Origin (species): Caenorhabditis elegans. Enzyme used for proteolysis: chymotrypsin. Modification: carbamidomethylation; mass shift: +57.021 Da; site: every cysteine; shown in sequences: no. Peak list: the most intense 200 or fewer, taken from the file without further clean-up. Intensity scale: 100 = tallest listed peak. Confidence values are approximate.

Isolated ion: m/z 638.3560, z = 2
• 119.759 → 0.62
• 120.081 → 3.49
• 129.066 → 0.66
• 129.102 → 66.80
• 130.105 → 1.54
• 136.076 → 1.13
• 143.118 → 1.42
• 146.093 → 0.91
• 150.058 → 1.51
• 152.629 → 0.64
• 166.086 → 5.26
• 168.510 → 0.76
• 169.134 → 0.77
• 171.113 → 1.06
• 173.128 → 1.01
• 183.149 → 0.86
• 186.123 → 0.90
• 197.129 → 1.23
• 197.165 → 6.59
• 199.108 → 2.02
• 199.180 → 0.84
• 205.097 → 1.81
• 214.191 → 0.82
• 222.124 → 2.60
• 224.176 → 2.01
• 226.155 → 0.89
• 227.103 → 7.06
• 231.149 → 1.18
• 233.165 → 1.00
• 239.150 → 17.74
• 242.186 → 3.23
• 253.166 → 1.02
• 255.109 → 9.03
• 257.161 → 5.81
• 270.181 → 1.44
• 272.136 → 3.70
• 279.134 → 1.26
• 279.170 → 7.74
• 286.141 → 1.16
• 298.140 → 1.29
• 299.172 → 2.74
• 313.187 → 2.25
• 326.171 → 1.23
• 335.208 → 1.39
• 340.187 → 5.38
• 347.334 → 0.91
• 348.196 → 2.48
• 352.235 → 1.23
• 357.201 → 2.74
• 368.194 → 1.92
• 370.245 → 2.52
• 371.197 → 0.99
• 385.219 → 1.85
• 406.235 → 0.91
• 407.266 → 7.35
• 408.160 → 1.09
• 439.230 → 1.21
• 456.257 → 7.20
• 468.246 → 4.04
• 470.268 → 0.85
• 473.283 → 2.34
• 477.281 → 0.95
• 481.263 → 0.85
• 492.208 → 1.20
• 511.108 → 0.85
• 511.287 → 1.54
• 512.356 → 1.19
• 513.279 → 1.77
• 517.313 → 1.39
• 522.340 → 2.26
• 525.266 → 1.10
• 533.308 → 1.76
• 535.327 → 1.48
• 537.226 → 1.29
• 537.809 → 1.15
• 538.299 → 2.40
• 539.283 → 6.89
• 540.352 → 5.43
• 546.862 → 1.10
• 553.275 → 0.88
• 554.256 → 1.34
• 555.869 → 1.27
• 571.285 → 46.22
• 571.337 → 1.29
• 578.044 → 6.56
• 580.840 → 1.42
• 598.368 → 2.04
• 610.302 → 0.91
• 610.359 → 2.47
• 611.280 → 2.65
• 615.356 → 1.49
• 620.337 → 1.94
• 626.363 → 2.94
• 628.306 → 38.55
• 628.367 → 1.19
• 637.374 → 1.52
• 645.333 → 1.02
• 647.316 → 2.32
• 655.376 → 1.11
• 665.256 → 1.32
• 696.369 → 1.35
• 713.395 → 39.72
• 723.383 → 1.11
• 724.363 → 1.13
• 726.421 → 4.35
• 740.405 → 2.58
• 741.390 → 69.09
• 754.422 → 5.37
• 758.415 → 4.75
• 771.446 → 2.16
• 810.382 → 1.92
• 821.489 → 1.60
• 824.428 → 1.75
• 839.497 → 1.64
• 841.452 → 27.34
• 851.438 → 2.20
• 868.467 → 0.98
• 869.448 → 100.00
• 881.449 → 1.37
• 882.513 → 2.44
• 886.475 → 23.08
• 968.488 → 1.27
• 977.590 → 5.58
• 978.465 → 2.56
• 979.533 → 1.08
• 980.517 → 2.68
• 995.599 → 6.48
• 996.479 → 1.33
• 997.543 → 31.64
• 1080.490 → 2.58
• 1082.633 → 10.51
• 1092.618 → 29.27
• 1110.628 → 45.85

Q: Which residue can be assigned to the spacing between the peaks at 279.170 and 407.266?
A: Spacing 128.096 -> lysine (K), residue mass 128.095.

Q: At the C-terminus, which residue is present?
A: Phenylalanine [F].

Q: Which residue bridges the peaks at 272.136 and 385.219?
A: The observed gap, 113.083, agrees with the residue mass of leucine or isoleucine (L/I), 113.084.

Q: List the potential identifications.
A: DRIADGIQKLF
Match confidence: 99%

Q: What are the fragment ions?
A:
ion	m/z
y1	166.086
y2	279.170
y3	407.266
y4	535.327
y10^2	580.840
b2	272.136
b3	385.219
b4	456.257
b5	571.285
b6	628.306
b7	741.390
b7^2	371.197
b8	869.448
b9	997.543
b10	1110.628
y4-H2O	517.313
b2-NH3	255.109
b3-NH3	368.194
b4-NH3	439.230
b5-H2O	553.275
b5-NH3	554.256
b6-NH3	611.280
b7-H2O	723.383
b7-NH3	724.363
b8-H2O	851.438
b9-H2O	979.533
b9-NH3	980.517
b10-H2O	1092.618
a7	713.395
a8	841.452
a10	1082.633
int. GI-CO	143.118
int. GI	171.113
int. KL-CO	214.191
int. KL	242.186
int. QK	257.161
int. DGI	286.141
int. GIQ	299.172
int. IQK	370.245
immonium F	120.081

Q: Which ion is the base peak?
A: For m/z 869.448, the assignment is b8: the first 8 residues (DRIADGIQ), charge 1+.